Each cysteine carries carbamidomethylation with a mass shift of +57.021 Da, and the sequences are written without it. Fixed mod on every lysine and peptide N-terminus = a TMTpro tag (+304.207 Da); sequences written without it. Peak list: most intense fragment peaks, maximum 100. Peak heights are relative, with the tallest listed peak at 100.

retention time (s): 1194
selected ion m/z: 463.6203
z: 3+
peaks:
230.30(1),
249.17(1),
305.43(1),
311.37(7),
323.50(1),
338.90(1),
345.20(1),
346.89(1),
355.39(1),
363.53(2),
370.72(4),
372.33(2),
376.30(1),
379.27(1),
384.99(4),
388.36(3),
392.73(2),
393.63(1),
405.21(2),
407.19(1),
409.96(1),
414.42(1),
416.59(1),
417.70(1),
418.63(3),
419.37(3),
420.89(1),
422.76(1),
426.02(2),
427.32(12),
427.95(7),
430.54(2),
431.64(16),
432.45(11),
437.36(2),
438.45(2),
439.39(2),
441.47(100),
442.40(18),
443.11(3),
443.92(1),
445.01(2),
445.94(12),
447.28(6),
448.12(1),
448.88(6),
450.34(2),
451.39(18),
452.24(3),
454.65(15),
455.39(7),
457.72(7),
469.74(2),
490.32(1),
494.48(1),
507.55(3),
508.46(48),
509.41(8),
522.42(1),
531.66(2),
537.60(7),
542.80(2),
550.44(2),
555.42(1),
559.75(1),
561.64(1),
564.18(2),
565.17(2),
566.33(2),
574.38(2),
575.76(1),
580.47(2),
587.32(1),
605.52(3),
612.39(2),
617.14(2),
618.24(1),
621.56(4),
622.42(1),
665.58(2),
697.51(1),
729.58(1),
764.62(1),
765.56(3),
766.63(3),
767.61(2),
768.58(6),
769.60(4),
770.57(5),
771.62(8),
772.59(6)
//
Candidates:
1. SQTFLGK (prob. 90%)
Mods: only the fixed ones
Formula: C51[13C]14H107N11[15N]4O17
Calculated monoisotopic mass: 1387.8320 Da
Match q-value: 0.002
Measured neutral mass: 1387.839 Da
Fragment ions: y1 at 451.39 | y2 at 508.46 | b5(2+) at 441.47 | y1+i at 452.24 | y2+i at 509.41

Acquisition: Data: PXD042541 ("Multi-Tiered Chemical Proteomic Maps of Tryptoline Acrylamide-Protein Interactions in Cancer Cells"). The material is from Homo sapiens. Sample details: strain: Ramos; material: cells. Proteins were cut into peptides with trypsin. The experiment used CID for fragmentation. Low-resolution MS/MS; allow 0.5 m/z on fragment masses.